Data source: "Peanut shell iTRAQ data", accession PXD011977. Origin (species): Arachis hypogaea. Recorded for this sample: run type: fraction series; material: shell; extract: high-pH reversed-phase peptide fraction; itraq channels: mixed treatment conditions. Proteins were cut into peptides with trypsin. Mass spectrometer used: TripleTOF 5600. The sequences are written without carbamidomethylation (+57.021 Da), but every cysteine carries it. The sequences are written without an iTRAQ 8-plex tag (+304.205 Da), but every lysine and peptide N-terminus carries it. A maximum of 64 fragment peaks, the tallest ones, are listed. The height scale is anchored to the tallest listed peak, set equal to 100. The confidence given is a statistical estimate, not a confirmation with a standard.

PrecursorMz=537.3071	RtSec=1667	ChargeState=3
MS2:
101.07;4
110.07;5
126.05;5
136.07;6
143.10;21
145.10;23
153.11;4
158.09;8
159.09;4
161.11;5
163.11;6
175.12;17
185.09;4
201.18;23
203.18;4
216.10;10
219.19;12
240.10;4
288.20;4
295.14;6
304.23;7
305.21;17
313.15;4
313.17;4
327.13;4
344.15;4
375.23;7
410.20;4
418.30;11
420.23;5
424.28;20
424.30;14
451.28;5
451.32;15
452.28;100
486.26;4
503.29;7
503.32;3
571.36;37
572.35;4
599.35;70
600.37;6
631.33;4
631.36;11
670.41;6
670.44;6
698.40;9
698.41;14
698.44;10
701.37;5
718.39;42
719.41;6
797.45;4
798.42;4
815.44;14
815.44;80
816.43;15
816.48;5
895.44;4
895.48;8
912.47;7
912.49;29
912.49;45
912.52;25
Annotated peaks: y1 +R 175.12 | y2 +L 288.20 | y4 +QS 503.29 | y5 +Q 631.36 | y6 +S 718.39 | y7 +P 815.44 | y8 +P 912.49 | b1 +F 452.28 | b2 +F 599.35 | b3 +V 698.41 | y1-NH3 158.09 | y4-NH3 486.26 | y7-NH3 798.42 | a2 571.36 | a3 670.41 | SQ internal 216.10 | PSQ internal 313.15 | SQQ internal 344.15
Likeliest peptide: FFVPPSQQSLR (confidence 99%)
PTMs: only the fixed ones | Elemental formula: C68[13C]7H116N19[15N]O19 | Theoretical neutral mass: 1608.8931 Da | Share of listed intensity explained: 44% | Backbone bonds with an ion: 9 of 10 | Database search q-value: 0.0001 | Observed mass: 1608.899 Da